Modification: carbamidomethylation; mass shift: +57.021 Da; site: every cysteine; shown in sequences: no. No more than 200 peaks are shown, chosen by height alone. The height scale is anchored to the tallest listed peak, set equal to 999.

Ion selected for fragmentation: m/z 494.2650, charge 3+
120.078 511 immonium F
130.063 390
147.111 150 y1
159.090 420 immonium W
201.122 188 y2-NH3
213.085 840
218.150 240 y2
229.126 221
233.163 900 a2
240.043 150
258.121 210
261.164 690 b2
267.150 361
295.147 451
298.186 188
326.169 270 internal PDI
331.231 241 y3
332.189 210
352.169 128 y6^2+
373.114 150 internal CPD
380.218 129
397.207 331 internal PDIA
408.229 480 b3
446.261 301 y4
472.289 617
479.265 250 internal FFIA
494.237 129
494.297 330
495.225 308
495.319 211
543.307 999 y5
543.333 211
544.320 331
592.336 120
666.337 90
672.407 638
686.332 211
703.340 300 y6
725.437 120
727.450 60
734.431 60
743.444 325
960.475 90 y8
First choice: IFFIAWCPDIAK
How sure: 0.99
Precursor error: +9.9 ppm | Share of listed intensity explained: 49% | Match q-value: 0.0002 | Measured neutral mass: 1479.773 Da

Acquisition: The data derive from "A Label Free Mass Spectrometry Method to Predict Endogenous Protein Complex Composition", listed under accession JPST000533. Origin (species): Arabidopsis thaliana. The peptides result from digestion with trypsin.